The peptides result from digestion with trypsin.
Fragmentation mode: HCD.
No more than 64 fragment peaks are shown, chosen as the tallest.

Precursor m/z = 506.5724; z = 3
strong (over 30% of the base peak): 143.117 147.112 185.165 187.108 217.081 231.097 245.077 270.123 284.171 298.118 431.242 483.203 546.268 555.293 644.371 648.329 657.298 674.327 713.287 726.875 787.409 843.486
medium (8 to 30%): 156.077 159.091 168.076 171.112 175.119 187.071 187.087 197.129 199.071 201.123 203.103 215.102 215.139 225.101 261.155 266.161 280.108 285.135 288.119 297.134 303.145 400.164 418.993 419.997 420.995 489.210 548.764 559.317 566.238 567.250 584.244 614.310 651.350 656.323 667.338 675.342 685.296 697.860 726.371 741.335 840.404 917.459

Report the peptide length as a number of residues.
12 residues in total.

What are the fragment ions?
[(147.11, "y1"), (284.17, "y2"), (431.24, "y3"), (546.27, "y4"), (674.33, "y5"), (787.41, "y6"), (266.16, "y2-H2O"), (656.32, "y5-H2O"), (657.30, "y5-NH3"), (297.13, "b2-H2O"), (298.12, "b2-NH3"), (483.20, "b4-H2O"), (584.24, "b5-H2O"), (713.29, "b6-H2O"), (288.12, "int. ADT"), (400.16, "int. DFH"), (159.09, "imm(W)")]

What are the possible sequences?
1. QWADTELQDFHK [very strong, 99%]

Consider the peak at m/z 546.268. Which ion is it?
For m/z 546.268, the assignment is y4: the last 4 residues (DFHK), charge 1+.

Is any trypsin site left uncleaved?
There are none.

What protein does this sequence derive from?
Phosphoglycerol transferase (B9G79_10545, A0A1Z3N948, Bdellovibrio bacteriovorus), residues 436 to 447.

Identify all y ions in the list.
y1, y2, y3, y4, y5 and y6.